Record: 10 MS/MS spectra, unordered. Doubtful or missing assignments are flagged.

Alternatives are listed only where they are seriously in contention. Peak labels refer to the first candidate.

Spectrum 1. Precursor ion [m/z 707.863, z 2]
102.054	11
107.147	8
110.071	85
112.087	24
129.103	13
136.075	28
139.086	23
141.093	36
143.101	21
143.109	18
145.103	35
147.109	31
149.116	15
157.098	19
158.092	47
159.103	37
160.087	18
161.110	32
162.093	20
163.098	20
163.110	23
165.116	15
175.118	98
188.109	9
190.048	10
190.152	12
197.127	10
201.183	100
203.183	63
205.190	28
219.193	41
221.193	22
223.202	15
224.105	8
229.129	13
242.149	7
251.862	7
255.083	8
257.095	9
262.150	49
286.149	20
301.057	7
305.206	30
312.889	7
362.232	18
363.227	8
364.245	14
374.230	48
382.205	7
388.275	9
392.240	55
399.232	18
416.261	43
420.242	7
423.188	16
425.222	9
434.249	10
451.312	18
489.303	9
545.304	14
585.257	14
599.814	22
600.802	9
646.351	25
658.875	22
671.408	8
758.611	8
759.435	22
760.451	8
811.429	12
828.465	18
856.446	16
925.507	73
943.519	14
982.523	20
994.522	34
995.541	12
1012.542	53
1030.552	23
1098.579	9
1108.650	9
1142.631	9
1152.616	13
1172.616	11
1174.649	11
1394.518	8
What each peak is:
  175.118 y1
  416.261 y4
  545.304 y5
  646.351 y6
  759.435 y7
  392.240 b1
  158.092 y1-NH3
  229.129 y2-NH3
  286.149 y3-NH3
  399.232 y4-NH3
  925.507 y9-H3PO4
  671.408 b4-H3PO4
  1142.631 b9-H3PO4
  364.245 a1
  658.875 p-H3PO4++
  242.149 internal-IGA
  102.054 E immonium
  112.087 R-NH3 immonium
Sequences that fit:
1. (+304.21)-SPS(+79.97)LTEIGAR | leaning
2. (+304.21)-S(+79.97)PSLTEIGAR | doubtful

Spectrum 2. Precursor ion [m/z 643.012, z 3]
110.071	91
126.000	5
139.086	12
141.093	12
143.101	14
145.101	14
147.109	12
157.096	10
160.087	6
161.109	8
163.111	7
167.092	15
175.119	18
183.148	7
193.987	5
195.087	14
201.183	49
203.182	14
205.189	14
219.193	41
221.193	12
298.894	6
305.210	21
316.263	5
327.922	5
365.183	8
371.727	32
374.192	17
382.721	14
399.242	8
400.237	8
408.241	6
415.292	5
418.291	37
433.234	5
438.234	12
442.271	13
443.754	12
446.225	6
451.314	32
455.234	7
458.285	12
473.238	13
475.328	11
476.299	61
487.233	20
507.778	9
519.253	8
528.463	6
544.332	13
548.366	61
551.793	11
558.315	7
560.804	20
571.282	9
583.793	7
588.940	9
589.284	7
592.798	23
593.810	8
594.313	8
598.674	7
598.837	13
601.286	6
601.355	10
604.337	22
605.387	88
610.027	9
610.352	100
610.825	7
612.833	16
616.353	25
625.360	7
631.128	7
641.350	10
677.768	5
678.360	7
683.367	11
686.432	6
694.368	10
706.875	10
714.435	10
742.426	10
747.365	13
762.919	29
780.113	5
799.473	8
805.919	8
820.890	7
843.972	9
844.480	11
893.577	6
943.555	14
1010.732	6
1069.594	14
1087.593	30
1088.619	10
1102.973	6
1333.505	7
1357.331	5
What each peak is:
  451.314 y1
  548.366 y2
  605.387 y3
  371.727 y4++
  799.473 y5
  400.237 y5++
  443.754 y6++
  507.778 y8++
  558.315 y9++
  418.291 b1
  544.332 b3-H3PO4
  601.355 b4-H3PO4
  714.435 b5-H3PO4
  943.555 b8-H3PO4
  1087.593 b10-H3PO4
  612.833 b11-H3PO4++
  641.350 b12-H3PO4++
  610.352 p-H3PO4+++
  110.071 H immonium
  305.210 intact tag
Sequences that fit:
1. (+304.21)-IGS(+79.97)GLTGASGHGPK(+304.21) | confident
Calculated monoisotopic mass: 1926.0186 Da; Share of listed intensity explained: 39%; Bond coverage: 9 of 13; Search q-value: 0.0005

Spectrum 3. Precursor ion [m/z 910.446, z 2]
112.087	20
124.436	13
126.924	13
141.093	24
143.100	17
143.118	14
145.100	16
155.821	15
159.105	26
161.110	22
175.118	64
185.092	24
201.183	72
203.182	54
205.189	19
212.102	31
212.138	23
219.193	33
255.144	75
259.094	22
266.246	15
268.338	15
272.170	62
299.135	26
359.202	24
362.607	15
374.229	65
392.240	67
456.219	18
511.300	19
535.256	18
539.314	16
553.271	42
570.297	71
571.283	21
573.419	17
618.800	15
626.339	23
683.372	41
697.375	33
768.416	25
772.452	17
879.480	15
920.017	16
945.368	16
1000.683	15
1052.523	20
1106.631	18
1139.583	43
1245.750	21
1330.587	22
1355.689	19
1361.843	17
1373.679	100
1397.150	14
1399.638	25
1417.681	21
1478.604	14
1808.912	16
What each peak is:
  175.118 y1
  272.170 y2
  359.202 y3
  570.297 y5
  683.372 y6
  392.240 b1
  539.314 b2
  626.339 b3
  697.375 b4
  768.416 b5
  255.144 y2-NH3
  456.219 y4-NH3
  553.271 y5-NH3
  299.135 internal-PNS
  112.087 R-NH3 immonium
Sequences that fit:
1. (+304.21)-SFSAAT(+79.97)TSLPNSPR | tentative
2. (+304.21)-SFSAATTS(+79.97)LPNSPR | doubtful
3. (+304.21)-SFSAATT(+79.97)SLPNSPR | doubtful

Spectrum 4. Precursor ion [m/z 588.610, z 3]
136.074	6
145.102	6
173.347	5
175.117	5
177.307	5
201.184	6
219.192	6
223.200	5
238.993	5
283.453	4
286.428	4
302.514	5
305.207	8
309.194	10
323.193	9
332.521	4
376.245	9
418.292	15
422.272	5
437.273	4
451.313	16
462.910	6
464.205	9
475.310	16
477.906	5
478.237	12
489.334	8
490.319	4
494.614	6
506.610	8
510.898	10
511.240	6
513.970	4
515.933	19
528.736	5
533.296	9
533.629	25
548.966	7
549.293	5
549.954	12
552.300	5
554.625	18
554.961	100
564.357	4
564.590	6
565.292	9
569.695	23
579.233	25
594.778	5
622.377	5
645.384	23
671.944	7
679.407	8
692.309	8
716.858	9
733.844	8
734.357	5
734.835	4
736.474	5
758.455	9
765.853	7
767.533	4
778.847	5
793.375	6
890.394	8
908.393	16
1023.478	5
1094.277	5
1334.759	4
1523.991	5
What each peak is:
  175.117 y1
  464.205 y4
  579.233 y5
  692.309 y6
  793.375 y7
  908.393 y8
  511.240 y9++
  890.394 y8-H2O
  645.384 b4-H3PO4
  758.455 b5-H3PO4
Sequences that fit:
1. (+304.21)-TGS(+79.97)LLDTLDDSSR | leaning
2. (+304.21)-T(+79.97)GSLLDTLDDSSR | doubtful

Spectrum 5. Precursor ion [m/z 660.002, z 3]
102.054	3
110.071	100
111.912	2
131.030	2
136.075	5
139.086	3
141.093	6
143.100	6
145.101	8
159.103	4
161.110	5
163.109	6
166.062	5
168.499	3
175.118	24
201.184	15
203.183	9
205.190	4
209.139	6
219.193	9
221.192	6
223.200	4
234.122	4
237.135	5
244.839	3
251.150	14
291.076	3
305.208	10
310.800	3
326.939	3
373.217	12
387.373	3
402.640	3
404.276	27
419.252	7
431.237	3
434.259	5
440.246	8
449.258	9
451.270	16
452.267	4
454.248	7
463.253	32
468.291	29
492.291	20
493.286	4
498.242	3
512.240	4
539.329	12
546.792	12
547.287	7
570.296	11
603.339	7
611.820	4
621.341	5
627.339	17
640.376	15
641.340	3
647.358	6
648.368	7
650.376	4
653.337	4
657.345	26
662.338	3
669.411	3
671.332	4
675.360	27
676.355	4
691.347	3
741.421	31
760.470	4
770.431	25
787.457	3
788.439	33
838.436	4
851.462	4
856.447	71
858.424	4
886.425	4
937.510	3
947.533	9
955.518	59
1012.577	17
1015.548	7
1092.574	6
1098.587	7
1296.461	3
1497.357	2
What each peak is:
  175.118 y1
  468.291 y4
  539.329 y5
  640.376 y6
  741.421 y7
  856.447 y8
  955.518 y9
  1092.574 y10
  546.792 y10++
  603.339 y11++
  404.276 b1
  886.425 b5
  512.240 b6++
  451.270 y4-NH3
  838.436 y8-H2O
  937.510 y9-H2O
  675.360 b4-H3PO4
  788.439 b5-H3PO4
  463.253 b6-H3PO4++
  570.296 b8-H3PO4++
  858.424 a5
  627.339 p-H3PO4+++
  209.139 internal-HV-CO
  237.135 internal-HV
  251.150 internal-IH
  110.071 H immonium
Sequences that fit:
1. (+304.21)-VSS(+79.97)DIHVDTTAPPVR | tentative
2. (+304.21)-VS(+79.97)SDIHVDTTAPPVR | tentative

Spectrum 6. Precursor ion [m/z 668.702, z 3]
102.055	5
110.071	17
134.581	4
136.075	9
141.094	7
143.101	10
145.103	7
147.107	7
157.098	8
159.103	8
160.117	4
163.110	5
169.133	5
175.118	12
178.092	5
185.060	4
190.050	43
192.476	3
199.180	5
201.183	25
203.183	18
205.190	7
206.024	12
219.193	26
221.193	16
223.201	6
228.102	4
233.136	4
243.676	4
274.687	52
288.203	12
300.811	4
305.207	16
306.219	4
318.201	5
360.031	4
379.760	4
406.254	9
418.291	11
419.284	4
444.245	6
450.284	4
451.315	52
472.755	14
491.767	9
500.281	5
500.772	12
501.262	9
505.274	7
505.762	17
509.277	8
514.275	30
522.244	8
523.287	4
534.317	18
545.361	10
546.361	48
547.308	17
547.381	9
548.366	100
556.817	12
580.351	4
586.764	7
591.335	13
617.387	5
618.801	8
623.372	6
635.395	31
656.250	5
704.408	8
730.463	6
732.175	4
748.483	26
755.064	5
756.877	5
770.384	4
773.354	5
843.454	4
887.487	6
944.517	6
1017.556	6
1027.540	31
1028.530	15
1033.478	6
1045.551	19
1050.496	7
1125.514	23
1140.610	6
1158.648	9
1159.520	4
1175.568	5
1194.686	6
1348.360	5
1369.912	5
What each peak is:
  451.315 y1
  548.366 y2
  274.687 y2++
  635.395 y3
  318.201 y3++
  748.483 y4
  406.254 b1
  534.317 b2
  591.335 b3
  704.408 b4
  617.387 y3-H2O
  730.463 y4-H2O
  887.487 b6-H3PO4
  944.517 b7-H3PO4
  1045.551 b8-H3PO4
  1125.514 b8-H2O
  1158.648 b9-H3PO4
Sequences that fit:
1. (+304.21)-TQGLS(+79.97)NGTILSPK(+304.21) | confident
Calculated monoisotopic mass: 2003.0914 Da; Share of listed intensity explained: 35%; Bond coverage: 8 of 12; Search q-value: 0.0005

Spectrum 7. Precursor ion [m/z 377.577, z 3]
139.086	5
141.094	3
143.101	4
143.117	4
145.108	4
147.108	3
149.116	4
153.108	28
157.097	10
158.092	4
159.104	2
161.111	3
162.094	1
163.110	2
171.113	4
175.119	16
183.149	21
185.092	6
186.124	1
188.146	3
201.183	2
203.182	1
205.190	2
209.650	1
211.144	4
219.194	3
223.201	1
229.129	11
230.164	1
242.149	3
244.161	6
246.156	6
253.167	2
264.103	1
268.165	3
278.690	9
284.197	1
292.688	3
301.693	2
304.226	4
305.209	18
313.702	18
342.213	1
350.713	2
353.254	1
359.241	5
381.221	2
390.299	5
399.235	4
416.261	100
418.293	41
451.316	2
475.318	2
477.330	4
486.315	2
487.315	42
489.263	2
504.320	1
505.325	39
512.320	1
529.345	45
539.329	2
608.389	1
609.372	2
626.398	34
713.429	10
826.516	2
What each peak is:
  175.119 y1
  246.156 y2
  359.241 y3
  416.261 y4
  529.345 y5
  626.398 y6
  313.702 y6++
  713.429 y7
  418.293 b1
  505.325 b2
  158.092 y1-NH3
  229.129 y2-NH3
  342.213 y3-NH3
  399.235 y4-NH3
  512.320 y5-NH3
  609.372 y6-NH3
  487.315 b2-H2O
  390.299 a1
  477.330 a2
  143.117 internal-IG-CO
  157.097 internal-SP-CO
  171.113 internal-IG
  183.149 internal-PI-CO
  185.092 internal-SP
  211.144 internal-PI
  242.149 internal-GLA
  268.165 internal-PIG
  284.197 internal-IGL
Sequences that fit:
1. (+304.21)-ISPIGLAR | confident
Calculated monoisotopic mass: 1129.7126 Da; Share of listed intensity explained: 77%; Bond coverage: 7 of 7; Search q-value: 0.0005

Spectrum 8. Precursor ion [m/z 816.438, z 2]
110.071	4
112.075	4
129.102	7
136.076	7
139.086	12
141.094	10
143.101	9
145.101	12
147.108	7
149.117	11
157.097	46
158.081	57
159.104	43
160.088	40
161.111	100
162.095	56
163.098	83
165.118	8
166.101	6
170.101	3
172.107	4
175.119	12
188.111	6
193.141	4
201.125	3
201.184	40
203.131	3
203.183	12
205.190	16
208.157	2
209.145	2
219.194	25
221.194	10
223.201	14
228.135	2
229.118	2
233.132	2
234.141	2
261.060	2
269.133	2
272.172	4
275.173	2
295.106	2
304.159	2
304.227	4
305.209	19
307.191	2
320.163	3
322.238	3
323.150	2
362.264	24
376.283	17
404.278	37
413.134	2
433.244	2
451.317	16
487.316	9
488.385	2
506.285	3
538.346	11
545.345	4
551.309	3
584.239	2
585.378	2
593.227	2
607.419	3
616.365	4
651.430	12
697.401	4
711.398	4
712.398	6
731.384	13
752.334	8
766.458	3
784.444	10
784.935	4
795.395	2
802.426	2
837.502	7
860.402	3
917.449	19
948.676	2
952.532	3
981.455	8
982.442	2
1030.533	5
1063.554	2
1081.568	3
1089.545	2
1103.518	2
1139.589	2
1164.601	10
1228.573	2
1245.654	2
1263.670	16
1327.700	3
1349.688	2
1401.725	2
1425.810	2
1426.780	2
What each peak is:
  451.317 y1
  538.346 y2
  651.430 y3
  766.458 y4
  837.502 y5
  952.532 y6
  1081.568 y7
  404.278 b1
  551.309 b2
  795.395 b4
  981.455 b6
  1063.554 y7-H2O
  1164.601 y8-CH4SO
  487.316 b2-CH4SO
  731.384 b4-CH4SO
  802.426 b5-CH4SO
  917.449 b6-CH4SO
  1030.533 b7-CH4SO
  376.283 a1
  784.444 p-CH4SO++
  305.209 intact tag
Sequences that fit:
1. (+304.21)-VM(+15.99)EDADLSK(+304.21) | fairly confident
Calculated monoisotopic mass: 1630.8697 Da; Share of listed intensity explained: 20%; Bond coverage: 8 of 8; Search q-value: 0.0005

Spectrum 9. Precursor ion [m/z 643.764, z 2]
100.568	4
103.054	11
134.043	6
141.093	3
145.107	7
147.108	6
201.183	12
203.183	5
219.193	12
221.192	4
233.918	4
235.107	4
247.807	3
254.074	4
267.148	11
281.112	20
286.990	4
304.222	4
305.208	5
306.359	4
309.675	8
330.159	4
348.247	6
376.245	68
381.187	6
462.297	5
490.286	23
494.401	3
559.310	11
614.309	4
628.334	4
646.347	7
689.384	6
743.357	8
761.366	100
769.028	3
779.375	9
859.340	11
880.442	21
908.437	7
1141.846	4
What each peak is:
  134.043 y1
  281.112 y2
  376.245 b1
  490.286 b2
  859.340 b5
  559.310 b3-H3PO4
  761.366 b5-H3PO4
  908.437 b6-H3PO4
  348.247 a1
  462.297 a2
  305.208 intact tag
Sequences that fit:
1. (+304.21)-ANS(+79.97)SDFFD | leaning
2. (+304.21)-ANSS(+79.97)DFFD | doubtful

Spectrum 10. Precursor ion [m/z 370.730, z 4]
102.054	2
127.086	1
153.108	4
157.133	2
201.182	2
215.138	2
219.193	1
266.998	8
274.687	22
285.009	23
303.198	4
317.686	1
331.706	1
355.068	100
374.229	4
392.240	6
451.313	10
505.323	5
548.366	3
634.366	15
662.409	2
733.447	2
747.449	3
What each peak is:
  451.313 y1
  548.366 y2
  274.687 y2++
  303.198 y3++
  662.409 y4
  331.706 y4++
  733.447 y5
  392.240 b1
  505.323 b2
  634.366 b3
  747.449 b4
  102.054 E immonium
Sequences that fit:
1. (+304.21)-SIELAGGPK(+304.21) | confident
Calculated monoisotopic mass: 1478.8918 Da; Share of listed intensity explained: 34%; Bond coverage: 8 of 8; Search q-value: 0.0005

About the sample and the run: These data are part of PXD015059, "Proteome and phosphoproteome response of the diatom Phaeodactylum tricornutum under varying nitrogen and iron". The sample is from Phaeodactylum tricornutum. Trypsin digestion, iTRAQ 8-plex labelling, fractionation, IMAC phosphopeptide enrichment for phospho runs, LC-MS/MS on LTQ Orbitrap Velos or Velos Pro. Proteins were cut into peptides with trypsin. The mass spectrometer was LTQ Orbitrap Velos.